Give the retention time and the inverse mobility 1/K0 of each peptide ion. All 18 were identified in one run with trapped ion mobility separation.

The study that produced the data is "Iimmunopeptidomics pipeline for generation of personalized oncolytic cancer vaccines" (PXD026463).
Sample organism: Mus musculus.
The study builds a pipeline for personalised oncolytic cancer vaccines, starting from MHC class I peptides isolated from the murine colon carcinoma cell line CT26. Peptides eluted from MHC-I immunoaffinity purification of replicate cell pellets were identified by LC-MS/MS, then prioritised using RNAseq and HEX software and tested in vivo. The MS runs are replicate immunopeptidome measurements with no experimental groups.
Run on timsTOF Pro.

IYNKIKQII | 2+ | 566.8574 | 17.7 min | 0.944
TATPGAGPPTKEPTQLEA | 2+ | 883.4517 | 15.1 min | 1.119
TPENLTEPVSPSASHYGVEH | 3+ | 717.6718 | 16.0 min | 1.019
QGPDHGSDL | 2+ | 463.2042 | 8.4 min | 0.802
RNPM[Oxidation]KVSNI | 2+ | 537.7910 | 2.6 min | 0.869
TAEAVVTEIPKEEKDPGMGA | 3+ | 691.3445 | 17.6 min | 1.020
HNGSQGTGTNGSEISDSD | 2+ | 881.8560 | 9.6 min | 1.084
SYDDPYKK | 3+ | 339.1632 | 7.5 min | 0.698
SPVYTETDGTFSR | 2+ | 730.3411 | 15.2 min | 1.025
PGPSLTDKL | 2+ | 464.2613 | 19.9 min | 0.818
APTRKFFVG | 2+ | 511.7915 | 12.6 min | 0.896
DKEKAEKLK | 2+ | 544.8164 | 10.4 min | 0.908
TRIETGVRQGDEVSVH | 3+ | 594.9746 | 11.3 min | 0.887
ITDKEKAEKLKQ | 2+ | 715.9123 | 10.5 min | 1.057
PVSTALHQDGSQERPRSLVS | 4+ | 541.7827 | 12.8 min | 0.882
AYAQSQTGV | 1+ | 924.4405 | 11.4 min | 0.833
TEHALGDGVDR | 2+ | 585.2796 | 9.4 min | 0.923
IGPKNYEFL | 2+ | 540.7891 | 20.7 min | 0.905